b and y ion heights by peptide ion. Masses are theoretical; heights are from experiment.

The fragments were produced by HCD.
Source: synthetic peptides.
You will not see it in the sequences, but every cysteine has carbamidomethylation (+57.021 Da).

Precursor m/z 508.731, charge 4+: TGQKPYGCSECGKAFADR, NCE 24
159.076 133 b2+
175.119 24 y1+
287.135 21 b3+
434.185 55 y11+++
462.721 67 y8++
508.251 999 y4+
527.243 36 y9++
539.898 55 y14+++
570.759 161 y10++
579.289 43 y5+
582.596 110 y15+++
619.935 209 b17+++
625.282 190 y16+++
644.289 371 y17+++
650.774 47 y11++
679.285 94 y12++
809.343 120 y14++

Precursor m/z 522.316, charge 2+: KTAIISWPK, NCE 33
147.113 122 y1+
230.150 102 b2+
244.166 999 y2+
301.187 40 b3+
414.271 66 b4+
430.245 191 y3+
449.263 5 b8++
517.277 272 y4+
527.355 59 b5+
614.387 71 b6+
630.361 304 y5+
743.445 184 y6+
800.466 122 b7+
814.482 552 y7+
897.519 84 b8+
915.530 619 y8+

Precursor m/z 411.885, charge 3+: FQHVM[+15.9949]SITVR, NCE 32
175.119 334 y1+
188.121 13 y3++
207.100 6 b3++
244.663 5 y4++
256.634 16 b4++
274.187 142 y2+
276.134 32 b2+
330.152 51 b5++
361.697 6 y6++
373.668 15 b6++
375.235 999 y3+
411.231 7 y7++
413.193 320 b3+
479.761 75 y8++
488.319 161 y4+
512.262 121 b4+
530.268 3 b9++
543.790 5 y9++
575.351 390 y5+
659.297 42 b5+
722.387 92 y6+
746.329 43 b6+
821.455 60 y7+
859.413 2 b7+

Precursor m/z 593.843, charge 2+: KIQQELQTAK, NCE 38
147.113 999 y1+
218.150 476 y2+
242.186 310 b2+
319.198 619 y3+
370.245 126 b3+
447.256 378 y4+
498.303 100 b4+
560.340 491 y5+
627.346 421 b5+
689.383 344 y6+
740.430 430 b6+
817.441 428 y7+
868.489 191 b7+
945.500 622 y8+
1058.584 439 y9+

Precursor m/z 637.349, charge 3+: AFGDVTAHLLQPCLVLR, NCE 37
175.119 209 y1+
219.113 301 b2+
276.134 56 b3+
288.203 79 y2+
330.697 4 y5++
379.223 128 y6++
387.271 88 y3+
391.161 42 b4+
400.190 11 b8++
443.252 8 y7++
456.732 6 b9++
490.230 8 b5+
500.355 131 y4+
591.277 9 b6+
624.866 131 y10++
660.384 174 y11++
660.386 174 y5+
710.908 21 y12++
757.439 999 y6+
760.443 38 y13++
799.373 43 b8+
817.956 9 y14++
846.467 68 y15++
868.464 85 b16++
885.497 297 y7+
912.457 43 b9+
920.001 6 y16++
998.582 507 y8+
1025.542 22 b10+
1111.666 345 y9+
1153.600 8 b11+
1248.724 158 y10+
1319.762 60 y11+
1420.809 23 y12+

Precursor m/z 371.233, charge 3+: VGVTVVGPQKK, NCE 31
147.113 60 y1+
157.097 319 b2+
250.663 58 y4++
256.166 55 b3+
275.208 198 y2+
279.174 52 y5++
328.708 110 y6++
357.213 175 b4+
378.242 47 y7++
403.266 38 y3+
428.766 107 y8++
456.282 40 b5+
478.300 14 y9++
483.293 16 b10++
500.319 310 y4+
506.811 45 y10++
557.341 999 y5+
656.409 965 y6+
755.477 234 y7+
856.525 269 y8+

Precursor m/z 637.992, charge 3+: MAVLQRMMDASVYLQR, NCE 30
175.119 77 y1+
203.085 476 b2+
290.166 18 y4++
302.153 277 b3+
303.178 15 y2+
350.202 50 b6++
415.237 81 b4+
416.262 133 y3+
481.243 14 b8++
538.756 82 b9++
579.325 459 y4+
678.393 159 y5+
685.339 108 y11++
699.397 22 b6+
749.369 401 y12++
765.425 175 y6+
805.911 879 y13++
830.438 86 b7+
836.462 185 y7+
855.445 999 y14++
890.964 580 y15++
951.489 96 y8+
1076.505 58 b9+
1082.530 27 y9+
1234.574 49 b11+

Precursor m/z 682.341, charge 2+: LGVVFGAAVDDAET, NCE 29
120.066 994 y1+
171.113 206 b2+
249.108 204 y2+
270.181 999 b3+
369.250 380 b4+
516.318 171 b5+
644.377 214 b7+
715.414 448 b8+
814.482 159 b9+
929.509 187 b10+
995.432 110 y10+
1044.536 336 b11+
1115.573 205 b12+
1244.616 84 b13+

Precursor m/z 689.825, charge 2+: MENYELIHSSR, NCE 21
261.090 306 b2+
262.151 120 y2+
349.183 419 y3+
375.133 198 b3+
486.242 735 y4+
538.197 131 b4+
559.783 999 y9++
599.326 507 y5+
624.304 380 y10++
667.239 171 b5+
712.410 338 y6+
780.323 197 b6+
841.453 549 y7+
893.407 215 b7+
1004.516 180 y8+
1030.466 238 b8+
1117.498 133 b9+
1118.559 290 y9+

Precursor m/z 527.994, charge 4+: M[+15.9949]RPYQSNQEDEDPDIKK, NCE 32
147.113 169 y1+
194.650 45 y3++
201.102 19 b3++
275.208 220 y2+
282.634 63 b4++
300.689 805 y5++
304.144 199 b2+
346.663 217 b5++
358.203 50 y6++
388.292 240 y3+
390.179 70 b6++
401.197 29 b3+
406.195 21 y10+++
422.724 44 y7++
447.200 80 b7++
473.220 19 y12+++
480.238 122 y8++
503.319 159 y4+
511.230 60 b8++
544.759 69 y9++
564.260 584 b4+
600.372 999 y5+
608.788 47 y10++
633.264 14 b10++
665.810 78 y11++
692.318 327 b5+
697.786 12 b11++
709.326 190 y12++
715.398 190 y6+
773.355 15 y13++
779.350 110 b6+
844.441 115 y7+
893.393 75 b7+
959.468 173 y8+
1088.511 107 y9+

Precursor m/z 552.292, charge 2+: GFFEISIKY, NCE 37
182.081 243 y1+
205.097 348 b2+
310.176 999 y2+
352.166 174 b3+
423.260 139 y3+
481.208 58 b4+
510.292 287 y4+
623.376 267 y5+
752.419 195 y6+
899.487 175 y7+

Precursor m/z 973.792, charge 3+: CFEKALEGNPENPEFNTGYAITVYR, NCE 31
175.119 387 y1+
338.182 231 y2+
437.149 303 b3+
525.240 153 b9++
538.298 432 y4+
651.382 239 y5+
722.420 389 y6+
749.365 249 b6+
765.883 211 y13++
878.408 362 b7+
885.483 217 y7+
942.504 999 y8+
1043.552 561 y9+
1049.472 588 b9+
1157.595 425 y10+
1304.663 610 y11+
1389.610 206 b12+
1530.759 659 y13+
1644.802 220 y14+

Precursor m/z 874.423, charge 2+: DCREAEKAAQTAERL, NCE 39
132.102 27 y1+
276.065 200 b2+
288.203 237 y2+
417.246 60 y3+
432.166 107 b3+
488.283 52 y4+
516.232 46 b9++
561.209 36 b4+
589.330 79 y5+
632.246 58 b5+
717.389 56 y6+
736.894 60 y13++
761.288 216 b6+
788.426 163 y7+
808.876 128 b14++
816.910 999 y14++
859.463 255 y8+
889.383 84 b7+
987.558 167 y9+
1116.601 91 y10+
1187.638 145 y11+
1316.680 69 y12+

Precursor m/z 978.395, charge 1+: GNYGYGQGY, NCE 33
172.072 620 b2+
182.081 672 y1+
239.103 341 y2+
335.135 827 b3+
367.161 324 y3+
392.156 999 b4+
424.183 183 y4+
555.220 438 b5+
587.246 167 y5+
612.241 205 b6+
644.267 98 y6+
740.300 108 b7+
797.321 61 b8+
807.331 84 y7+